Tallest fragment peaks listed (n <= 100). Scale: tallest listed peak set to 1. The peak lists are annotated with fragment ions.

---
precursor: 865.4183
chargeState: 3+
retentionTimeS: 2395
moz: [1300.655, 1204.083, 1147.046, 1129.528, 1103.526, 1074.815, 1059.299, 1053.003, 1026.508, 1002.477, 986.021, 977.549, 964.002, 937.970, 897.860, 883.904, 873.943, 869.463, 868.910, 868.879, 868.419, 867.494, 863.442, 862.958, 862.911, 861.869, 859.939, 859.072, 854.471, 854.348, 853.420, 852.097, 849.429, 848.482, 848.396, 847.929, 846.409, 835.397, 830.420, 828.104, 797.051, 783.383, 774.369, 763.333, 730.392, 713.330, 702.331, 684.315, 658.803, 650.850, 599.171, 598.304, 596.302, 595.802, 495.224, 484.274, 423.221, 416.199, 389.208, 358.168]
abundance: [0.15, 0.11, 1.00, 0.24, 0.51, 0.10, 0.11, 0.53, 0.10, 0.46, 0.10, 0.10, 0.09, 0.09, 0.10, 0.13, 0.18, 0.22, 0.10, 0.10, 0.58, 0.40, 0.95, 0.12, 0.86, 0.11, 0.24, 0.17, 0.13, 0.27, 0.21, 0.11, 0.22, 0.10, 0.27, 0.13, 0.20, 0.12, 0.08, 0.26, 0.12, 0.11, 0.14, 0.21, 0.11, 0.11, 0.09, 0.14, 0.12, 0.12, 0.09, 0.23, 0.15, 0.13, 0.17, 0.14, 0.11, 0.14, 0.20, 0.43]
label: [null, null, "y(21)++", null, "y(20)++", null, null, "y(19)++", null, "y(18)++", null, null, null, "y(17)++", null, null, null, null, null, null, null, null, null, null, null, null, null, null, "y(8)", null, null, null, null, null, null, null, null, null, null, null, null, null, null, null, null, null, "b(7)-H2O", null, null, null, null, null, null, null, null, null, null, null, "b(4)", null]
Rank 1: STLSTTEEGEFITTENSSSPHIVK 0.90
Mods: none | Molecular formula: C110H176N28O44 | Calculated monoisotopic mass: 2593.2395 Da | Explained intensity: 23% | Bond coverage: 6 of 23 | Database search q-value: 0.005 | From protein: Factor of DNA methylation 4 (FDM4, Q9LMH6) | Protein's organism: Arabidopsis thaliana | Measured neutral mass: 2593.233 Da | Order not shown by the fragments: S1-L3, E8-N16, S17-K24

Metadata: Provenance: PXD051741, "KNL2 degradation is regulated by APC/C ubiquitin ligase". organism=Arabidopsis thaliana. Conditions of this sample: extract: IgG bead affinity purification, in-gel tryptic digest. Proteins were proteolysed with trypsin. Acquisition was done on maXis.